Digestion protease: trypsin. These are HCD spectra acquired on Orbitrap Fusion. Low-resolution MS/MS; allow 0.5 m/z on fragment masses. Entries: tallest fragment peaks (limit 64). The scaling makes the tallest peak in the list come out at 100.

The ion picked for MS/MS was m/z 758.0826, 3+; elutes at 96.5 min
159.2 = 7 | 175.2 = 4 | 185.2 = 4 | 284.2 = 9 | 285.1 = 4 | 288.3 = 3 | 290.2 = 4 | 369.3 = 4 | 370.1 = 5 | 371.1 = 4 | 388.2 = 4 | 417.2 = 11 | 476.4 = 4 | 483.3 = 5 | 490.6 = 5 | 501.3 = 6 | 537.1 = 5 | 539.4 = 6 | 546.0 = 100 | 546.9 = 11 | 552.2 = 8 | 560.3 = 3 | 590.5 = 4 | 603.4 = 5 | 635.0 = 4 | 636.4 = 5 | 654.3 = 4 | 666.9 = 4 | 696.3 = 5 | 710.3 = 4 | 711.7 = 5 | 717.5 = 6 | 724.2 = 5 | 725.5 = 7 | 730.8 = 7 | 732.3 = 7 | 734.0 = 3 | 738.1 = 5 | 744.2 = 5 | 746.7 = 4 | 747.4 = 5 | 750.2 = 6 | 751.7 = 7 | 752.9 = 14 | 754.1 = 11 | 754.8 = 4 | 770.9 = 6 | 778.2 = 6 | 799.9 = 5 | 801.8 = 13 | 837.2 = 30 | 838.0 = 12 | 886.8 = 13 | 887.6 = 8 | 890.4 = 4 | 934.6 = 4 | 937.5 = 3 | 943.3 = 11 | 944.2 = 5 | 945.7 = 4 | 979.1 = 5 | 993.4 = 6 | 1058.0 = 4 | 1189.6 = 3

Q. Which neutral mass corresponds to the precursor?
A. Neutral mass: 2271.226 Da; formula: (m/z − 1.00728) × 3.

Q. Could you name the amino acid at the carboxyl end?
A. Arginine (R).

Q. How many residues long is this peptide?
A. 22 residues long.

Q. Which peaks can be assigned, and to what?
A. y(1) +R 175.2, y(3) +LE 417.2, y(8) 993.4, y(9)²⁺ +P 546.0, y(14)²⁺ 801.8, y(15)²⁺ +A 837.2, y(16)²⁺ +V 886.8, y(17)²⁺ +L 943.3, b(5) 388.2, b(6) +L 501.3, b(6)-H2O 483.3

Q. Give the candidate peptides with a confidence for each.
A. TGASALVAVLLADPGFRTDLER
Confidence: very strong

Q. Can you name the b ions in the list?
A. b5 and b6.